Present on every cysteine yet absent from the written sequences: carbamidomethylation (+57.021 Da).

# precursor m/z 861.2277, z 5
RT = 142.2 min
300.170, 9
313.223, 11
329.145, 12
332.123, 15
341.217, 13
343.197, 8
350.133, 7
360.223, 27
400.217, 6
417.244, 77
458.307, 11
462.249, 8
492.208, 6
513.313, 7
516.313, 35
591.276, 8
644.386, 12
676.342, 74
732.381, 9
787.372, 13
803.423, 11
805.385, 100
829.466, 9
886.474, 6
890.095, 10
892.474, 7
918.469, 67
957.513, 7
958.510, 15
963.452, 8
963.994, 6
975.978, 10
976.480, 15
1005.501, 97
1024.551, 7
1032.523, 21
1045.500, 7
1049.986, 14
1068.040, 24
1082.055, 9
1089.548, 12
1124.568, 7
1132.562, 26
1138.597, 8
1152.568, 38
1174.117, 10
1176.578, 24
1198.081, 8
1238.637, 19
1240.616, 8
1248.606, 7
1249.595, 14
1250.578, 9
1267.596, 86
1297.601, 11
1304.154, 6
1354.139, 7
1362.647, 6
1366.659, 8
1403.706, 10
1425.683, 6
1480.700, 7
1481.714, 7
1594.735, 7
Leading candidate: VLGATDFVNPKDHDKPISEVLAEMTNGGVDFSLECVGNVK
Confidence in the match: confident, 99%
Modified residues: only the fixed ones | Chemical formula: C187H297N49O63S2 | Theoretical neutral mass: 4301.0984 Da | Bond coverage: 20 of 39 | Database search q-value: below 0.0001 | From protein: Enoyl reductase (ER) domain-containing protein (LOC127357745, A0A8P4GNS5) | Position in protein: 280-319
Peak labels: 313.22 (a4) | 329.15 (int GGVD) | 332.12 (int DFS-H2O) | 341.22 (b4) | 343.20 (y3-NH3) | 350.13 (int DFS) | 360.22 (y3) | 400.22 (y4-NH3) | 417.24 (y4) | 516.31 (y5) | 676.34 (y6) | 787.37 (y7-H2O) | 803.42 (b8) | 805.39 (y7) | 918.47 (y8) | 1005.50 (y9) | 1032.52 (b19²⁺) | 1082.06 (b20²⁺) | 1138.60 (b21²⁺) | 1152.57 (y10) | 1174.12 (b22²⁺) | 1238.64 (b23²⁺) | 1240.62 (b12-NH3) | 1249.60 (y11-H2O) | 1250.58 (y11-NH3) | 1267.60 (y11) | 1304.15 (b24²⁺) | 1366.66 (y12) | 1480.70 (y14) | 1481.71 (y14 isotope) | 1594.74 (y15)

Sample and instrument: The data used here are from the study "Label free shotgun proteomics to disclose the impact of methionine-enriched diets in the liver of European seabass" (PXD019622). Sample organism: Dicentrarchus labrax. Liver protein extracted in urea/thiourea/CHAPS, 2-D cleanup, SP3 preparation, Trypsin/LysC digestion; nanoLC on 50 cm C18 EASY-Spray column coupled to Q Exactive, positive DDA top-10 HCD; TOP3 precursor-intensity label-free quantification. Sample details: material: liver; time: 85 days of feeding. Protease for the digest: trypsin. Recorded on Q Exactive.